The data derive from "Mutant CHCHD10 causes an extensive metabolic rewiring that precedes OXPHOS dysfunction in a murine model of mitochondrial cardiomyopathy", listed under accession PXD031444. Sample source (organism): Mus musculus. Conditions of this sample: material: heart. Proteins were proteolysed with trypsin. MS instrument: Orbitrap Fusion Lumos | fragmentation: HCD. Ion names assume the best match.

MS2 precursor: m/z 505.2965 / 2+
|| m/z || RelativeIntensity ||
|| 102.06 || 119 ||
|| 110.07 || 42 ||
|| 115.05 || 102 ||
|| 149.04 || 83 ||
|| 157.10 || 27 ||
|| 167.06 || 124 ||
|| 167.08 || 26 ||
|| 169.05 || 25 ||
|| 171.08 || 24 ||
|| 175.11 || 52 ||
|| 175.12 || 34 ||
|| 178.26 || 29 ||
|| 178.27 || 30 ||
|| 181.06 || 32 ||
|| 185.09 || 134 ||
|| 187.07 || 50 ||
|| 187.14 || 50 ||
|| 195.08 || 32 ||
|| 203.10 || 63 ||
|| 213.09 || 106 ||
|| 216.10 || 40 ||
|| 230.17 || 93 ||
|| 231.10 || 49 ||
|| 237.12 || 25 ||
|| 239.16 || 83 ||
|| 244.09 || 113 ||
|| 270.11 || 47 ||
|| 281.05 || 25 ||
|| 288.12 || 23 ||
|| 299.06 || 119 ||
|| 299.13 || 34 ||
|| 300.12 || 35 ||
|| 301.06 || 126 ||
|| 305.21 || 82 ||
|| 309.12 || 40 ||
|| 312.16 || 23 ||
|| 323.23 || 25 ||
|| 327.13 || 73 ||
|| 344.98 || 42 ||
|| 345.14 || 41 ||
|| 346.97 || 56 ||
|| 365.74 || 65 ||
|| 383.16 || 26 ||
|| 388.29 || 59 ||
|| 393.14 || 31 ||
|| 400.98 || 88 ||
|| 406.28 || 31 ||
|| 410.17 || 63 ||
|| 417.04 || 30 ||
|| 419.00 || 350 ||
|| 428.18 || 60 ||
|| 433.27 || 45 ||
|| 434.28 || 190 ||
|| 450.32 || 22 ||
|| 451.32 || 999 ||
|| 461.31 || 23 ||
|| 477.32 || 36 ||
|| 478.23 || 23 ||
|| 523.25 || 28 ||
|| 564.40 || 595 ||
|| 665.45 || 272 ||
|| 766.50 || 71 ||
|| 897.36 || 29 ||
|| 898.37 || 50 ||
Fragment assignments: 451.32 = y1 | 564.40 = y2 | 665.45 = y3 | 766.50 = y4 | 115.05 = b2 | 244.09 = b3 | 345.14 = b4 | 327.13 = b4-H2O | 428.18 = b5-H2O | 216.10 = a3 | 175.11 = int(TT-CO) | 185.09 = int(TT-H2O) | 187.07 = int(GE) | 203.10 = int(TT) | 213.09 = int(ET-H2O) | 231.10 = int(ET) | 270.11 = int(GET-H2O) | 288.12 = int(GET) | 102.06 = imm. E | 305.21 = whole tag
Possible peptides:
1. GGETTLK[TMTpro] | probable
Modified residues: a TMTpro tag on K7; Chemical formula: C37[13C]7H77N9[15N]2O15; Theoretical neutral mass: 1008.5776 Da; Precursor mass error: +0.8 ppm; Explained intensity: 56%; Cleavages seen: 5 of 6; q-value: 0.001; Organism: Mus musculus; Observed mass: 1008.578 Da